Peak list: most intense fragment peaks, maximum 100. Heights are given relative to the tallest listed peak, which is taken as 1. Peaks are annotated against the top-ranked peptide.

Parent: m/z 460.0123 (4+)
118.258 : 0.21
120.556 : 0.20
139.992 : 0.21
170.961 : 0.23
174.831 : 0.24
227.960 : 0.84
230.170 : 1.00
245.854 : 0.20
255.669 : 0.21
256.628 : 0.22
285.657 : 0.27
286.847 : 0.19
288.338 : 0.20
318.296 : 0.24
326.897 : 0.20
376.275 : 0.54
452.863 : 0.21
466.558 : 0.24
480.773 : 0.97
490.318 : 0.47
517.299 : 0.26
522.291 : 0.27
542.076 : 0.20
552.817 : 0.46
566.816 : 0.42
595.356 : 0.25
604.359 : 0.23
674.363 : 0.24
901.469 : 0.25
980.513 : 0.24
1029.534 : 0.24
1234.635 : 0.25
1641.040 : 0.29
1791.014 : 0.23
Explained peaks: {"tag ion": 230.17, "y1": 376.28, "b4 2+": 480.77, "y2": 490.32, "b5-H2O 2+": 522.29, "b6 2+": 566.82, "y3": 604.36, "b8 2+": 674.36}
Proposed peptides:
- [TMT6plex]-EDK[TMT6plex]ETATNNK[TMT6plex]: 0.99
Modified residues: a TMT 6/10/11-plex tag on the N-terminus, a TMT 6/10/11-plex tag on K3 and a TMT 6/10/11-plex tag on K10 | Theoretical neutral mass: 1836.0197 Da | Precursor mass error: +0.2 ppm | Bonds covered: 5 of 9

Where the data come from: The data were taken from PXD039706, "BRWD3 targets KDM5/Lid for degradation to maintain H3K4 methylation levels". The sample derives from Drosophila melanogaster. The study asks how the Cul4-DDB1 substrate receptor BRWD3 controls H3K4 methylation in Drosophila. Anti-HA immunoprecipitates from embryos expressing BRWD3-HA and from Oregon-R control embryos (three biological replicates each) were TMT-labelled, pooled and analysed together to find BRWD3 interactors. Recorded for this sample: material: embryos; time: 18-24 h after egg laying; extract: anti-HA immunoprecipitation; mixed conditions: BRWD3-HA IP and Oregon-R control IP, 3 replicates each. enzyme=trypsin. Fragmentation was carried out by HCD, with Orbitrap Fusion as the instrument.